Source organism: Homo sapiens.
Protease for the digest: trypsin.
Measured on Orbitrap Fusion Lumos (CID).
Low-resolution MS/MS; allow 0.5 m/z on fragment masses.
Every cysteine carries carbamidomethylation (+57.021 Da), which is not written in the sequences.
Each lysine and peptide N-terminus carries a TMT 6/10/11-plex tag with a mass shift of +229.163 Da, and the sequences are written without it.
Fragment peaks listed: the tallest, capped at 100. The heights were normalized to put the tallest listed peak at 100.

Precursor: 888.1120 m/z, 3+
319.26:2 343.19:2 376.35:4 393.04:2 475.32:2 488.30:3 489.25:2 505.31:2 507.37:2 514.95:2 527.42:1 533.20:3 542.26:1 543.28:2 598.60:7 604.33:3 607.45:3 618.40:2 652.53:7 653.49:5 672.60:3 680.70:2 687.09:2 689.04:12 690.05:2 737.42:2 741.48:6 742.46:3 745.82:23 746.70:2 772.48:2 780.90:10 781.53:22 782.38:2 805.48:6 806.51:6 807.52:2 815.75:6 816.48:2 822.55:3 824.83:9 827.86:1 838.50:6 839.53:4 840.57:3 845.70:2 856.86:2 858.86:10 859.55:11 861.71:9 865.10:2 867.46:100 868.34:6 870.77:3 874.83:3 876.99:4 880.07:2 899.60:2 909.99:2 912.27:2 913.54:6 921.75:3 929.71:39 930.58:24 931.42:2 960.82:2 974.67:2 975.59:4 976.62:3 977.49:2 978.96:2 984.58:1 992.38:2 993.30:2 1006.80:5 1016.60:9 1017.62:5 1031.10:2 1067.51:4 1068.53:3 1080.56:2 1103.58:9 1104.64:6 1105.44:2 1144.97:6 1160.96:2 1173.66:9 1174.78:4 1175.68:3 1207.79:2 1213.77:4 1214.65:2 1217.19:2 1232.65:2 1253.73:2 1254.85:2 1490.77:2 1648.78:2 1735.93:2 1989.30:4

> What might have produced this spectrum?
IEAM(ox)DPATVEQQEHWFEK, 99%

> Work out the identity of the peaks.
mz,ion
376.35,y1
652.53,y3
745.82,y9++
805.48,b5
838.50,y4
839.53,y4 isotope
929.71,y13++
975.59,y5
1173.66,b9
1174.78,b9 isotope